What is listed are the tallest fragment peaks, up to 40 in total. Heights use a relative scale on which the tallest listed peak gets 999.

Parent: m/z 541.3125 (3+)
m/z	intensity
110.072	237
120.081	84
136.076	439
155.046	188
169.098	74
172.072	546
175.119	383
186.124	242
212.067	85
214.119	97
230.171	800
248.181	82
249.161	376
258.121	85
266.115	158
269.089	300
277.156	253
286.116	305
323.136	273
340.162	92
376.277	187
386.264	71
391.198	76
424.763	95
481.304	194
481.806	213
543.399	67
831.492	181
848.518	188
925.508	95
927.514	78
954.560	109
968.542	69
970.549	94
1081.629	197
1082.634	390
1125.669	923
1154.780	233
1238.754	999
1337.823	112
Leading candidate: GNNVLYISTQK[TMT6plex]R
How sure: 0.85
PTMs: a TMT 6/10/11-plex tag on K11
Theoretical neutral mass: 1620.9150 Da
Precursor mass error: +0.4 ppm
Share of listed intensity explained: 41%
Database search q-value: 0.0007
From protein: U6 snRNA-associated Sm-like protein LSm6 (LSM6, P62312)
Location: 67-78
Species: Homo sapiens
Annotated peaks:
136.076 immonium Y
155.046 b2-NH3
172.072 b2
175.119 y1
230.171 cleaved tag
258.121 a3
269.089 b3-NH3
286.116 b3
424.763 y5++
481.304 y6++
481.806 y6++ iso1
831.492 y5-NH3
848.518 y5

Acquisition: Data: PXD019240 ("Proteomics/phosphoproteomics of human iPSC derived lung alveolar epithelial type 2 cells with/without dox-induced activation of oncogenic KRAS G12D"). The material is from Homo sapiens. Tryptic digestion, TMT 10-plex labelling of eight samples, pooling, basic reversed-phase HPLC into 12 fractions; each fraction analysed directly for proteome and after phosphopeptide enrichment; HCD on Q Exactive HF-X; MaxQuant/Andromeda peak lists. Experimental condition: strain: iPSC line with NKX2-1 GFP and SFTPC tdTomato reporters; material: iPSC-derived alveolar epithelial type 2 cells; genotype: doxycycline-inducible KRAS G12D in AAVS1; extract: whole proteome; tmt mix: doxycycline vs vehicle. The proteins underwent trypsin digestion. Note that the instrument was Q Exactive HF-X. The software merged each recognised isotope cluster into one peak at charge 1.